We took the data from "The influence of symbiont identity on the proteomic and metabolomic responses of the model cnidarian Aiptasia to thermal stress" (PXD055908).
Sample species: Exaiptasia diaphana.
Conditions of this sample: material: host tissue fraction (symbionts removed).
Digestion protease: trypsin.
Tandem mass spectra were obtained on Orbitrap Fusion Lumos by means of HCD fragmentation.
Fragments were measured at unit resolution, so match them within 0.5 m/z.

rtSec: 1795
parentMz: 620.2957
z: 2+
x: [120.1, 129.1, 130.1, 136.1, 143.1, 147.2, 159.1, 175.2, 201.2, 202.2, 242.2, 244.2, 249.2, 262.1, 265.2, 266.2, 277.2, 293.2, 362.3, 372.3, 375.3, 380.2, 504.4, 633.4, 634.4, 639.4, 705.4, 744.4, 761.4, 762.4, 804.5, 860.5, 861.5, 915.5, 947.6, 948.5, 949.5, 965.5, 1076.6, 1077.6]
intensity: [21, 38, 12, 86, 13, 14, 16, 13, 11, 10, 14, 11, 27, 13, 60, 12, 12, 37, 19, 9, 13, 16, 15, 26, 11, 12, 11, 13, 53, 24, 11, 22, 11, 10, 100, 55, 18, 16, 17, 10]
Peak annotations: y1 = 175.2; y2-18 = 244.2; y2 = 262.1; a2 = 265.2; b2 = 293.2; b3-18 = 362.3; y6-18^2 = 372.3; y3 = 375.3; b3 = 380.2; y4 = 504.4; y5 = 633.4; y5 13C = 634.4; y6-17 = 744.4; y6 = 761.4; y6 13C = 762.4; y7 = 860.5; y7 13C = 861.5; y8 = 947.6; y8 13C = 948.5; y9 = 1076.6; y9 13C = 1077.6
Potential peptides:
* YESVQEELSR, 0.99
Mods: none
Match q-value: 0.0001
Protein: Kinectin-like (A0A913YVC4)
Protein positions: 927-936
Measured neutral mass: 1238.577 Da
Residues the ladder does not order: none